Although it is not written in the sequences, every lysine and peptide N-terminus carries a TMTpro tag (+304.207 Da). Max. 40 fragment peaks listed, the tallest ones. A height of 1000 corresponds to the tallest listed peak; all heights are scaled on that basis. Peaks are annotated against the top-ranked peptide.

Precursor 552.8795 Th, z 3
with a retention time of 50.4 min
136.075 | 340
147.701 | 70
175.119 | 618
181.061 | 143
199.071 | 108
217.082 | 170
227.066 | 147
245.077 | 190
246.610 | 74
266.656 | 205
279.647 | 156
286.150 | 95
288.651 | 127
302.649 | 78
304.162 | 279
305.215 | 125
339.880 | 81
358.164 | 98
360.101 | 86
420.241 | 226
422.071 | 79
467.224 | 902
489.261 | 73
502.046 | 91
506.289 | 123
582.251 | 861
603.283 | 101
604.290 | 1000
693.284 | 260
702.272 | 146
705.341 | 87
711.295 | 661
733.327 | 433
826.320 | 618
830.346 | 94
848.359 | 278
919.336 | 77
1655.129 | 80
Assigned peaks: b3-H3PO4 at 604.290, y3 at 467.224, y4 at 582.251, y5 at 711.295, y6 at 826.320, y1 at 175.119, b4-H3PO4 at 733.327, Y immonium at 136.075, y2 at 304.162, b5-H3PO4 at 848.359, y5-H2O at 693.284, b1 at 420.241, int(DE) at 245.077, int(DE-CO) at 217.082, int(DE-H2O) at 227.066, b3 at 702.272, cleaved tag at 305.215, y2-H2O at 286.150, int(DED) at 360.101, b2-H3PO4 at 489.261
Likeliest peptide: DS[Phospho]DEDEDYER (99%)
Mods: phosphorylation on S2
Molecular formula: C57[13C]7H95N14[15N]2O33P
Theoretical neutral mass: 1655.6161 Da
Precursor error: +0.4 ppm
Share of listed intensity explained: 80%
Backbone bonds with an ion: 8 of 9
Protein match: Splicing factor 45 (RBM17, Q96I25)
Protein's organism: Homo sapiens
Specificity: one end was not made by the enzyme
Order not fixed by the main ion series: S2-D3

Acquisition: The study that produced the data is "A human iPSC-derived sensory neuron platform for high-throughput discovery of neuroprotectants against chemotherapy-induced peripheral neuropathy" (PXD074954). The sample was taken from Homo sapiens. Digest: trypsin. Acquisition: HCD on Orbitrap Ascend.